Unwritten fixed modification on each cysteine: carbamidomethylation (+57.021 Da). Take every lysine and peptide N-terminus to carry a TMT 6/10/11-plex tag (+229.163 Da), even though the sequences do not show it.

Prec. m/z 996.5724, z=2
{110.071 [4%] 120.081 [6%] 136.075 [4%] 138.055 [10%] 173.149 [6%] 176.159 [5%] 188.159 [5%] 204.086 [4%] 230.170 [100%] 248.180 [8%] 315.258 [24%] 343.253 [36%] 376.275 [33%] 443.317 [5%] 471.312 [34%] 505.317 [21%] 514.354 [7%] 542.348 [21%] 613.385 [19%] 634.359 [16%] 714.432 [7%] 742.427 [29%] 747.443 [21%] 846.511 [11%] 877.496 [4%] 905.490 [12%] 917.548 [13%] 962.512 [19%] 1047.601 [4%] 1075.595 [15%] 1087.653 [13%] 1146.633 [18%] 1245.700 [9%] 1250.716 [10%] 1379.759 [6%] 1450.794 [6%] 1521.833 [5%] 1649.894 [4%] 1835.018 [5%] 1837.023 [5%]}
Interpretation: IQAAEYGLAVLEEK (confidence 99%)
Molecular formula: C85[13C]8H152N18[15N]2O27; Calculated monoisotopic mass: 1991.1345 Da; Matched intensity: 90%; Cleavages seen: 13 of 13; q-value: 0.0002; Measured neutral mass: 1991.130 Da
Peak annotations: 376.275 = y1; 505.317 = y2; 634.359 = y3; 747.443 = y4; 846.511 = y5; 917.548 = y6; 1087.653 = y8; 1250.716 = y9; 1379.759 = y10; 1450.794 = y11; 1521.833 = y12; 1649.894 = y13; 343.253 = b1; 471.312 = b2; 542.348 = b3; 613.385 = b4; 742.427 = b5; 905.490 = b6; 962.512 = b7; 1075.595 = b8; 1146.633 = b9; 1245.700 = b10; 315.258 = a1; 443.317 = a2; 514.354 = a3; 714.432 = a5; 877.496 = a6; 1047.601 = a8; 136.075 = imm. Y; 230.170 = intact tag

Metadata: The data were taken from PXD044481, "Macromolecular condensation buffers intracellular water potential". The sample comes from Mus musculus. Enzyme used for proteolysis: trypsin. Fragmentation: HCD; instrument: Q Exactive.